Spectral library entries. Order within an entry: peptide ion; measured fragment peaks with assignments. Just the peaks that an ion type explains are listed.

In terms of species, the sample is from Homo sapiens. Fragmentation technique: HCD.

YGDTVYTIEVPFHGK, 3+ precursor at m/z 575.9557
102.055 19 imm(E)
110.071 43 imm(H)
120.081 31 imm(F)
129.102 35 y1-H2O
136.075 100 imm(Y)
173.128 6 int TV-CO
183.113 4 int TV-H2O
187.108 4 y2-NH3
187.143 10 int TI-CO
189.087 7 int DT-CO
193.097 4 a2
195.089 6 int HG
197.128 6 int VP
199.072 5 int DT-H2O
201.123 12 int TV
204.134 6 y2
215.139 11 int TI
217.081 7 int DT
221.091 6 b2
243.133 7 int IE
247.109 7 int YT-H2O
256.092 7 int GDT-H2O
265.118 4 int YT
274.103 8 int GDT
293.162 7 y5^2
323.180 4 y3-H2O
336.118 8 b3
341.192 29 y3
382.185 10 int PFH
419.153 6 b4-H2O
488.262 6 y4
508.237 4 a5
518.219 4 b5-H2O
536.232 4 b5
585.314 42 y5
684.379 10 y6
795.403 4 y7-H2O
813.424 10 y7
926.508 4 y8
1027.558 4 y9
Assignment confidence: 0.99

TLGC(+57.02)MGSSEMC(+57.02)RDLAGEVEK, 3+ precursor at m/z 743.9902
102.055 2 imm(E)
129.102 15 y1-H2O
130.086 12 y1-NH3
133.043 2 imm(C(cam))
143.118 2 int LG-CO
147.113 14 y1
171.113 2 int LG
187.144 100 a2
215.139 23 b2
258.144 6 y2-H2O
272.159 7 b3
276.154 6 y2
375.222 3 y3
561.284 2 y5
654.301 3 y11^2
762.340 8 y13^2
805.852 9 y14^2
834.373 40 y15^2
899.890 31 y16^2
979.900 8 y17^2
999.903 8 y18-NH3^2
1008.419 76 y18^2
Assignment confidence: 0.99